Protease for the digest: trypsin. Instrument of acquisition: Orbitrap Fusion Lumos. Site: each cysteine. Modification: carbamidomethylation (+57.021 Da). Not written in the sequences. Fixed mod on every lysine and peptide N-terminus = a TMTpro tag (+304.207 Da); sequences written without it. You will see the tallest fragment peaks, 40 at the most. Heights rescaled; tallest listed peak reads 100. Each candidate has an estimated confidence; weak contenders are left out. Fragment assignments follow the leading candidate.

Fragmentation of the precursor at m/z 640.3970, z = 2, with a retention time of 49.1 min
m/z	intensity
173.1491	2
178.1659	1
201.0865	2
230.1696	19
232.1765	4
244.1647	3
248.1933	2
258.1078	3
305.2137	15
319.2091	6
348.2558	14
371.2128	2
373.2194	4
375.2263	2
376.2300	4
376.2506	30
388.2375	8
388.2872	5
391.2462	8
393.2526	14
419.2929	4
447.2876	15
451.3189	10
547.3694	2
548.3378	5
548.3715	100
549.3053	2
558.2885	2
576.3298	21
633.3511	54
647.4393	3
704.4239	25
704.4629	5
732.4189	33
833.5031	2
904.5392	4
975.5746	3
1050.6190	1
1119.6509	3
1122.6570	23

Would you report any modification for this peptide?
No reportable modification.

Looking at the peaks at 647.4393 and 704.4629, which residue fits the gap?
Here the gap is 57.0236, a match for glycine (G) with its residue mass of 57.0215.

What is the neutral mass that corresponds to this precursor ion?
1278.779 Da, which is the difference m/z − 1.00728 multiplied by 2.

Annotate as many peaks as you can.
AE internal at 201.0865 | AEG internal at 258.1078 | cleaved tag at 305.2137 | a1 at 348.2558 | b1 at 376.2506 | a2 at 419.2929 | b2 at 447.2876 | y1 at 451.3189 | a3 at 548.3378 | y2 at 548.3715 | b3 at 576.3298 | b4 at 633.3511 | y3 at 647.4393 | a5 at 704.4239 | y4 at 704.4629 | b5 at 732.4189 | y5 at 833.5031 | y6 at 904.5392

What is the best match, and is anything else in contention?
* AAEGVPK, probability 0.99

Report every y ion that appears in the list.
y1, y2, y3, y4, y5 and y6.